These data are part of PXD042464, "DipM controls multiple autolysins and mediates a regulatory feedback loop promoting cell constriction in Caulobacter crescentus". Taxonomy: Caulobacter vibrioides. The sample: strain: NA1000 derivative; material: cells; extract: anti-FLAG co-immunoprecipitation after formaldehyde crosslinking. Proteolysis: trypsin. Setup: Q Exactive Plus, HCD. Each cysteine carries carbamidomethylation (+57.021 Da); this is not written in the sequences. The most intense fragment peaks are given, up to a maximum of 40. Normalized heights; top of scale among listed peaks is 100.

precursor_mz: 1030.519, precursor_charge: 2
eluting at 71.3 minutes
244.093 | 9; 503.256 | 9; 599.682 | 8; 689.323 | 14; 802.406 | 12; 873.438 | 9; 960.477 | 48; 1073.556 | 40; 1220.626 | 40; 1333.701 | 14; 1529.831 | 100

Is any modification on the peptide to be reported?
No, there is none to report.

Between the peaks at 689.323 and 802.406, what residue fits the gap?
Here the gap is 113.083, a match for leucine or isoleucine (L/I) with its residue mass of 113.084.

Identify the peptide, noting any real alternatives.
- EGDQTPVLFLSALGEVNDR | confident, 99%

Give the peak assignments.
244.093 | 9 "internal DQ"; 503.256 | 9 "y4"; 599.682 | 8 "unknown"; 689.323 | 14 "y6"; 802.406 | 12 "y7"; 873.438 | 9 "y8"; 960.477 | 48 "y9"; 1073.556 | 40 "y10"; 1220.626 | 40 "y11"; 1333.701 | 14 "y12"; 1529.831 | 100 "y14"

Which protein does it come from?
Two-component response regulator (CCNA_02845, A0A0H3CD88), residues 69 to 87.

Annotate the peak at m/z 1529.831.
The ion at m/z 1529.831 is y14, corresponding to the last 14 residues (PVLFLSALGEVNDR), charge 1+.

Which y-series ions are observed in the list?
y4, y6, y7, y8, y9, y10, y11, y12 and y14.

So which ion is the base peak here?
m/z 1529.831 is labelled y14, which refers to the last 14 residues (PVLFLSALGEVNDR), charge 1+.